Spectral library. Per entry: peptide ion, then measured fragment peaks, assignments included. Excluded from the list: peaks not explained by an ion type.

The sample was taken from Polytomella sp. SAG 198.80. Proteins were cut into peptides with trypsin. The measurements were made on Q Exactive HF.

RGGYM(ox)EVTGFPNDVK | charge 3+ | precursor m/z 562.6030
(120.0810,294) = immonium F
(129.1024,366) = y1-H2O
(130.0866,157) = y1-NH3
(136.0758,462) = immonium Y
(147.1128,239) = y1
(434.2138,259) = b4
(572.3002,541) = y5
(581.2534,141) = b5
(710.2907,562) = b6
(719.3685,338) = y6
(877.4293,1000) = y8
Confidence in the match: near certain, 99%

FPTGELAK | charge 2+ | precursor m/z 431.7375
(120.0810,169) = immonium F
(129.1023,128) = y1-H2O
(130.0865,68) = y1-NH3
(147.1128,121) = y1
(217.1365,146) = a2
(218.1523,43) = y2
(300.1552,36) = int. GEL
(331.2324,57) = y3
(358.2028,271) = y7^2
(385.1732,99) = int. PTGE
(401.2021,42) = int. TGEL
(460.2759,35) = y4
(498.2535,61) = int. PTGEL
(517.2965,282) = y5
(569.2953,42) = int. PTGELA
(600.3320,72) = y6-H2O
(618.3445,1000) = y6
(715.3979,386) = y7
Confidence in the match: near certain, 99%

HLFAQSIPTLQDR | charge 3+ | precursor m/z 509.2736
(110.0711,13) = immonium H
(120.0805,20) = immonium F
(175.1181,55) = y1
(215.1383,12) = int. TL
(223.1545,26) = a2
(251.1489,56) = b2
(333.6711,41) = b6-H2O^2
(365.1955,46) = y6^2
(380.2053,40) = b3-H2O
(398.2178,64) = b3
(418.2041,17) = y3
(469.2560,106) = b4
(531.2856,87) = y4
(597.3092,94) = b5
(632.3314,192) = y5
(666.3334,207) = b6-H2O
(684.3425,159) = b6
(711.3669,99) = y6-H2O
(729.3854,1000) = y6
Confidence in the match: near certain, 99%

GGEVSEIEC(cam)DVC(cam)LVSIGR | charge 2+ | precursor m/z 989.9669
(175.1189,12) = y1
(229.1184,11) = int. EV
(232.1396,18) = y2
(244.0926,48) = b3
(315.1653,11) = a4
(343.1587,19) = b4
(345.2249,12) = y3
(432.2555,137) = y4
(531.3276,32) = y5
(541.2241,24) = b6-H2O
(644.4099,25) = y6
(804.4409,147) = y7
(903.5024,186) = y8
(1018.5283,192) = y9
(1178.5623,582) = y10
(1289.5942,99) = y11-H2O
(1307.6039,1000) = y11
(1402.6973,261) = y12-H2O
(1420.6847,646) = y12
(1549.7201,256) = y13
(1636.7614,648) = y14
Confidence in the match: near certain, 99%

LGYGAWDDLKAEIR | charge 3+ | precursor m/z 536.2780
(136.0753,270) = immonium Y
(143.1175,60) = a2
(159.0913,65) = immonium W
(171.1122,58) = b2
(175.1184,132) = y1
(278.1136,59) = int. GYG
(288.2017,120) = y2
(417.1384,47) = int. WDD
(422.7444,44) = y7^2
(488.2827,151) = y4
(573.3033,151) = y9^2
(616.3712,211) = y5
(637.3219,236) = y11^2
(729.4583,219) = y6
(844.4835,392) = y7
(959.5071,1000) = y8
(1145.5917,410) = y9
Confidence in the match: near certain, 99%